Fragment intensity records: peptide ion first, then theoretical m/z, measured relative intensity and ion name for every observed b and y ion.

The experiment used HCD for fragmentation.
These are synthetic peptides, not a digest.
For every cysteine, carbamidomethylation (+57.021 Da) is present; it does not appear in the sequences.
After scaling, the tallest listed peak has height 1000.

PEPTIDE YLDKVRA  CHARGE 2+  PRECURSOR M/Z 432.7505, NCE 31
(237.163,20) = y4++
(246.156,40) = y2+
(277.155,60) = b2+
(294.677,60) = y5++
(345.224,110) = y3+
(351.219,160) = y6++
(388.227,10) = b6++
(392.182,10) = b3+
(473.319,320) = y4+
(588.346,1000) = y5+
(701.430,340) = y6+

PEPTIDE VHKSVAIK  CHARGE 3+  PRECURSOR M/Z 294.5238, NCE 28
(147.113,1000) = y1+
(166.121,20) = y3++
(226.634,30) = b4++
(237.135,320) = b2+
(260.197,320) = y2+
(331.234,340) = y3+
(365.230,60) = b3+
(368.229,30) = b7++
(391.748,410) = y7++
(430.302,70) = y4+
(452.262,140) = b4+
(517.334,200) = y5+
(622.367,80) = b6+
(645.429,160) = y6+

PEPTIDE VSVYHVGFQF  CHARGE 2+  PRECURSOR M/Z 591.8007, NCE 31
(166.086,1000) = y1+
(187.108,910) = b2+
(286.176,50) = b3+
(294.145,220) = y2+
(371.698,20) = b7++
(441.213,80) = y3+
(445.232,60) = b8++
(449.239,20) = b4+
(498.235,20) = y4+
(509.261,80) = b9++
(586.298,610) = b5+
(597.303,110) = y5+
(685.367,360) = b6+
(734.362,250) = y6+
(742.388,280) = b7+
(889.457,620) = b8+
(897.425,390) = y7+
(996.494,430) = y8+
(1017.515,400) = b9+
(1083.526,580) = y9+

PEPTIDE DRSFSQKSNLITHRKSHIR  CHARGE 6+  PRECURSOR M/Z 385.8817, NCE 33
(175.119,410) = y1+
(213.135,20) = y3++
(272.135,380) = b2+
(288.203,70) = y2+
(311.854,80) = y7+++
(345.537,210) = y8+++
(359.167,400) = b3+
(383.232,100) = y9+++
(398.749,70) = y6++
(425.262,50) = y3+
(467.278,300) = y7++
(506.236,140) = b4+
(512.294,50) = y4+
(517.802,1000) = y8++
(574.344,320) = y9++
(630.886,90) = y10++
(640.389,110) = y5+
(687.907,40) = y11++
(721.326,20) = b6+
(731.423,110) = y12++
(732.414,50) = y18+++

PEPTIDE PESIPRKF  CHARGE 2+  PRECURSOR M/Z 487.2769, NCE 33
(166.086,120) = y1+
(227.103,300) = b2+
(294.181,50) = y2+
(314.135,200) = b3+
(404.737,30) = b7++
(438.751,20) = y7++
(547.335,520) = y4+
(660.419,100) = y5+
(747.451,1000) = y6+
(876.494,600) = y7+

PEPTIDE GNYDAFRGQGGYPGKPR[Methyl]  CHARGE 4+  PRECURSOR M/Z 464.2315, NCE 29
(172.072,170) = b2+
(189.135,20) = y1+
(284.682,1000) = y5++
(286.187,110) = y2+
(335.135,20) = b3+
(366.214,40) = y6++
(396.220,50) = y11+++
(414.282,40) = y3+
(423.235,40) = y8++
(445.242,130) = y12+++
(468.921,310) = y13+++
(471.304,250) = y4+
(507.264,250) = y14+++
(515.775,30) = y10++
(561.618,140) = y15+++
(568.357,820) = y5+
(667.360,50) = y12++
(702.878,130) = y13++
(731.420,20) = y6+
(760.392,120) = y14++
(845.463,20) = y8+

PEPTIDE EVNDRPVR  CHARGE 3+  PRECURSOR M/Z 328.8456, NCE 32
(175.119,180) = y1+
(264.174,1000) = y4++
(321.688,30) = y5++
(371.240,70) = y3+
(378.709,130) = y6++
(428.243,10) = y7++
(527.341,30) = y4+

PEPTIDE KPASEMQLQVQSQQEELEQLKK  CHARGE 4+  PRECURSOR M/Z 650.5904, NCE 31
(147.113,163) = y1+
(226.155,47) = b2+
(275.208,163) = y2+
(297.192,58) = b3+
(322.657,47) = b6++
(379.742,12) = y6++
(384.224,47) = b4+
(386.687,209) = b7++
(388.292,116) = y3+
(443.229,151) = b8++
(507.258,81) = b9++
(508.785,23) = y8++
(513.267,535) = b5+
(516.350,140) = y4+
(529.618,23) = y13+++
(556.792,35) = b10++
(572.814,58) = y9++
(636.843,35) = y10++
(644.307,604) = b6+
(645.393,116) = y5+
(680.359,488) = y11++
(728.367,23) = b13++
(744.389,465) = y12++
(758.477,140) = y6+
(768.390,23) = y19+++
(772.366,1000) = b7+
(793.923,732) = y13++
(857.952,279) = y14++
(885.450,302) = b8+
(887.520,174) = y7+
(914.494,186) = y15++
(1013.508,163) = b9+
(1016.562,186) = y8+
(1112.577,23) = b10+
(1144.621,174) = y9+
(1272.679,58) = y10+
(1359.711,221) = y11+
(1487.770,35) = y12+
(1586.838,23) = y13+

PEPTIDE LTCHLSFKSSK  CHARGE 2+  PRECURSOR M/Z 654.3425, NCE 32
(147.113,520) = y1+
(215.139,230) = b2+
(234.145,350) = y2+
(321.177,580) = y3+
(449.272,200) = y4+
(467.261,380) = y8++
(512.229,320) = b4+
(547.277,970) = y9++
(596.340,130) = y5+
(597.800,910) = y10++
(625.313,310) = b5+
(683.372,1000) = y6+
(712.345,150) = b6+
(796.456,650) = y7+
(859.413,160) = b7+
(933.515,730) = y8+
(987.508,100) = b8+
(1093.546,480) = y9+
(1194.594,100) = y10+